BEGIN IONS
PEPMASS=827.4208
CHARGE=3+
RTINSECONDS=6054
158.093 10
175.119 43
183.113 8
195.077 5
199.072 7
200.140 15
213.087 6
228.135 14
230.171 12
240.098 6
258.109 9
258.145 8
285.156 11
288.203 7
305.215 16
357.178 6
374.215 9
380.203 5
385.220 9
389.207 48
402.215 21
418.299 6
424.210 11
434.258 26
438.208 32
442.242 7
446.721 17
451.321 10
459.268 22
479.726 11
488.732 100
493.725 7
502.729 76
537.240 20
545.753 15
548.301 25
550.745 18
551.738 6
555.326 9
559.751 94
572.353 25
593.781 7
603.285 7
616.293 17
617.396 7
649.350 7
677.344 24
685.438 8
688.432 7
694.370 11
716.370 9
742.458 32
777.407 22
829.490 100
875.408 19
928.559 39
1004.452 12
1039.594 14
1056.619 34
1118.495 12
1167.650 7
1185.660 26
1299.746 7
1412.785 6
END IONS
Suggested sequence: [TMTpro]-ENEM[Oxidation]DENLEQVSGIIGNLR
ID confidence: 90%
Mods: a TMTpro tag on the N-terminus and oxidation on M4 | Calculated mass: 2479.2185 Da | Error: +8.9 ppm | Share of listed intensity explained: 45% | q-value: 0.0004 | Measured neutral mass: 2479.241 Da
Explained peaks: {"158.093": "y1-NH3", "175.119": "y1", "258.145": "int SGI", "285.156": "int IGN", "288.203": "y2", "305.215": "intact tag", "357.178": "int ENL", "385.220": "y3-NH3", "434.258": "b1", "442.242": "y4-NH3", "459.268": "y4", "548.301": "b2", "555.326": "y5-NH3", "572.353": "y5", "649.350": "a3", "677.344": "b3", "685.438": "y6", "742.458": "y7", "829.490": "y8", "875.408": "b5-CH4SO", "928.559": "y9", "1004.452": "b6-CH4SO", "1039.594": "y10-NH3", "1056.619": "y10", "1118.495": "b7-CH4SO", "1167.650": "y11-H2O", "1185.660": "y11", "1412.785": "y13"}

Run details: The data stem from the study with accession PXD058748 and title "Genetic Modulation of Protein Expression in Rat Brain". Material from Rattus norvegicus was analysed. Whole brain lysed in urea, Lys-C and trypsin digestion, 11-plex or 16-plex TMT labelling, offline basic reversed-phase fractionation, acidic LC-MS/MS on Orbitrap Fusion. Sample conditions: material: whole brain. Enzyme: trypsin. Acquired on Orbitrap Fusion with HCD.